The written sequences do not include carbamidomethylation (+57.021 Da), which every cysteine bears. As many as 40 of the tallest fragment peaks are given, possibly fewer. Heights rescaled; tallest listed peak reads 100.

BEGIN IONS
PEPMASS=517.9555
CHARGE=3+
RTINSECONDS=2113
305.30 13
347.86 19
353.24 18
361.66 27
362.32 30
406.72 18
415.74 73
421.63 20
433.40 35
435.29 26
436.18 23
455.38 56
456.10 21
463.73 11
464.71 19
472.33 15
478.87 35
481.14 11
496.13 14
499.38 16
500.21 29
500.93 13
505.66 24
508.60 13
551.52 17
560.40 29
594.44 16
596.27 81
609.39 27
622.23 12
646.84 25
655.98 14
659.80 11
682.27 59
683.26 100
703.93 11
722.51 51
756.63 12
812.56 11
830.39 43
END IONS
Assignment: IKQPAAIFSYAGASK
Confidence in the match: 99%
Error: -0.6 ppm
Explained intensity: 57%
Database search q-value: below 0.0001
Precursor neutral mass: 1550.845 Da
Residues whose order the peaks leave open: I1-K2, Q3-A6, S14-K15
Ions assigned: 305.30 y3; 361.66 b7^2; 362.32 y4; 415.74 y8^2; 433.40 y5; 435.29 b8^2; 472.33 y9^2; 478.87 b9^2; 551.52 b10-H2O^2; 560.40 b10^2; 596.27 y6; 609.39 b6; 655.98 y13^2; 659.80 b13^2; 683.26 y7; 722.51 b7; 830.39 y8

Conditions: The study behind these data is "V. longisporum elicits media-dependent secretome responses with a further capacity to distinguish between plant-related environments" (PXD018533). Species of origin: Verticillium longisporum. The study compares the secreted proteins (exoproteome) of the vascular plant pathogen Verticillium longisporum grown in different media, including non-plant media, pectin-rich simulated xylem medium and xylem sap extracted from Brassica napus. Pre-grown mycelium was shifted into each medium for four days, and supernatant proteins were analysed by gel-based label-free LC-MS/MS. Sample details: strain: Vl43; material: culture supernatant (exoproteome); medium: simulated xylem medium; time: 4 days in test medium after 4 days pre-culture. The sample was digested using trypsin. The spectra come from LTQ Orbitrap Velos, and fragmentation was by CID. Low-resolution MS/MS; allow 0.5 m/z on fragment masses.